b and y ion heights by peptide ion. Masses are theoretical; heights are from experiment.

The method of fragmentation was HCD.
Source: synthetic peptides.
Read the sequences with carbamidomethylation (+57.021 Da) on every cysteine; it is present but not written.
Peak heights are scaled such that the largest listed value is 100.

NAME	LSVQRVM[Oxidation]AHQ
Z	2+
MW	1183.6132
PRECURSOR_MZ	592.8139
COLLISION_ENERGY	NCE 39
Peak,Product m/z,Relative,assignment
1,147.076,100,y1
2,201.123,46,b2
3,284.135,90,y2
4,292.679,2,b5 2+
5,300.192,2,b3
6,342.214,4,b6 2+
7,355.172,19,y3
8,415.731,4,b7 2+
9,428.250,4,b4
10,492.756,4,y8 2+
11,502.208,4,y4
12,519.779,7,b9 2+
13,536.272,8,y9 2+
14,584.352,48,b5
15,601.276,5,y5
16,683.420,18,b6
17,757.377,6,y6
18,830.455,21,b7
19,885.436,7,y7
20,901.492,33,b8
21,984.504,4,y8
22,1038.551,6,b9
23,1071.536,4,y9
END

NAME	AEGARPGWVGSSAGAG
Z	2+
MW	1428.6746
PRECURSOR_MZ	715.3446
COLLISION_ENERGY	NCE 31
Peak,Product m/z,Relative,assignment
1,147.076,40,y2
2,201.087,30,b2
3,204.098,32,y3
4,258.108,16,b3
5,275.135,25,y4
6,329.146,6,b4
7,362.167,12,y5
8,462.738,18,b9 2+
9,485.247,77,b5
10,491.249,21,b10 2+
11,506.221,15,y7
12,534.765,25,b11 2+
13,578.281,25,b12 2+
14,582.299,10,b6
15,605.289,32,y8
16,613.799,14,b13 2+
17,639.321,6,b7
18,642.310,72,b14 2+
19,677.829,27,b15 2+
20,825.400,63,b8
21,924.469,100,b9
22,945.442,19,y11
23,981.490,37,b10
24,1068.522,37,b11
25,1101.544,5,y12
26,1155.554,33,b12
27,1226.591,38,b13
28,1229.602,11,y14
29,1283.613,23,b14
END

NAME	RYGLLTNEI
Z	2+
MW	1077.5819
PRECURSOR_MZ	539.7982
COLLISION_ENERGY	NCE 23
Peak,Product m/z,Relative,assignment
1,132.102,72,y1
2,261.145,14,y2
3,375.187,11,y3
4,474.251,56,b8 2+
5,476.235,12,y4
6,490.277,47,b4
7,603.361,97,b5
8,704.409,68,b6
9,818.452,74,b7
10,947.495,100,b8
END

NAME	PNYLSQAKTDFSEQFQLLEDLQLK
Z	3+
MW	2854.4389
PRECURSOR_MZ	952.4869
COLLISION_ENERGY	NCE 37
Peak,Product m/z,Relative,assignment
1,147.113,12,y1
2,212.103,100,b2
3,260.197,19,y2
4,375.166,71,b3
5,388.255,15,y3
6,488.250,15,b4
7,501.340,26,y4
8,559.777,3,b10 2+
9,575.282,6,b5
10,616.366,18,y5
11,633.312,2,b11 2+
12,703.341,6,b6
13,741.349,4,b13 2+
14,745.409,27,y6
15,774.378,10,b7
16,805.378,4,b14 2+
17,858.493,29,y7
18,902.473,3,b8
19,971.577,20,y8
20,1003.521,3,b9
21,1099.636,8,y9
22,1118.548,4,b10
23,1246.704,8,y10
24,1265.616,3,b11
25,1352.648,2,b12
26,1374.763,2,y11
27,1481.691,3,b13
28,1503.805,2,y12
END

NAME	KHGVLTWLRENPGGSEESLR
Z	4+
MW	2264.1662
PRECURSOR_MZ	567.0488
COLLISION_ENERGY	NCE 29
Peak,Product m/z,Relative,assignment
1,175.119,22,y1
2,266.161,5,b2
3,268.171,3,b5 2+
4,288.203,5,y2
5,318.695,3,b6 2+
6,360.680,5,y6 2+
7,375.235,24,y3
8,411.735,3,b7 2+
9,422.251,4,b4
10,445.582,11,b11 3+
11,466.228,19,y9 2+
12,496.941,5,b13 3+
13,504.278,49,y4
14,535.335,4,b5
15,610.849,3,b10 2+
16,615.315,5,y16 3+
17,633.320,26,y5
18,636.383,5,b6
19,665.821,5,y12 2+
20,667.345,3,y18 3+
21,667.870,100,b11 2+
22,713.031,3,y19 3+
23,720.352,14,y6
24,722.363,9,y13 2+
25,744.907,14,b13 2+
26,773.418,26,b14 2+
27,777.374,35,y7
28,815.403,7,y14 2+
29,816.934,8,b15 2+
30,834.395,8,y8
31,865.926,5,y15 2+
32,881.455,4,b16 2+
END